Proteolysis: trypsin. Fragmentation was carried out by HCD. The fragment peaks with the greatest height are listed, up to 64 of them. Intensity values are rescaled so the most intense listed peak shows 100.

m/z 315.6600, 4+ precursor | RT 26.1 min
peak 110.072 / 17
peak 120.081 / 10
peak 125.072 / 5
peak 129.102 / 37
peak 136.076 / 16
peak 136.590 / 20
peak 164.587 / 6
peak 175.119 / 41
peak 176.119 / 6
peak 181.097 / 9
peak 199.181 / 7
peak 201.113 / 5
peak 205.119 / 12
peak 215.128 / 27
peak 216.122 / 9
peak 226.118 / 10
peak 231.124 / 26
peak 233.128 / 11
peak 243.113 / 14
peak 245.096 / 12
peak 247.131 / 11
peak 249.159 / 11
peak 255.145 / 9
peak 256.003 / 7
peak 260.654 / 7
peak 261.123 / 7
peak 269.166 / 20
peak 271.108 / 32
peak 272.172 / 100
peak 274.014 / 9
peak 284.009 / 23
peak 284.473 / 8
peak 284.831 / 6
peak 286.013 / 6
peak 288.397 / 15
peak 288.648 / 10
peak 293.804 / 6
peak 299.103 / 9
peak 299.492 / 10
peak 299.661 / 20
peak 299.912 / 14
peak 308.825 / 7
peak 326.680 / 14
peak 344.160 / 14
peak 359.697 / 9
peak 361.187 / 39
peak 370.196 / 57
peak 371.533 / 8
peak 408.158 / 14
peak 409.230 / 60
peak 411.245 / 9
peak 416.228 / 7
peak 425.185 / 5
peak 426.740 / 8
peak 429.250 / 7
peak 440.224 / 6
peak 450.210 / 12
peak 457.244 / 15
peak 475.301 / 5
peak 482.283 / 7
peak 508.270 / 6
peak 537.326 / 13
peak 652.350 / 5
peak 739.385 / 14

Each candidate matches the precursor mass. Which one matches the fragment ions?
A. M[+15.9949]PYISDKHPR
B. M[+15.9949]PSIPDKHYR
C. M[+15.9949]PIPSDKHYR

The answer is A. Matched b and y ions per candidate: 18 for A, 4 for B and 4 for C.

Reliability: high, 99%
Ion assignments: 175.119 (y1+), 272.172 (y2+), 136.590 (y2++), 409.230 (y3+), 205.119 (y3++), 537.326 (y4+), 269.166 (y4++), 652.350 (y5+), 326.680 (y5++), 739.385 (y6+), 370.196 (y6++), 247.131 (y6+++), 426.740 (y7++), 284.831 (y7+++), 508.270 (y8++), 371.533 (y9+++), 245.096 (b2+), 408.158 (b3+), 255.145 (y2-NH3+), 260.654 (y4-NH3++), 361.187 (y6-H2O++), 181.097 (b2-CH4SO+), 344.160 (b3-CH4SO+), 457.244 (b4-CH4SO+), 299.661 (p-CH4SO++++), 233.128 (PY-CO internal), 261.123 (PY internal), 110.072 (Imm-H), 136.076 (Imm-Y), 299.912 (p-CH4SO++++ 13C)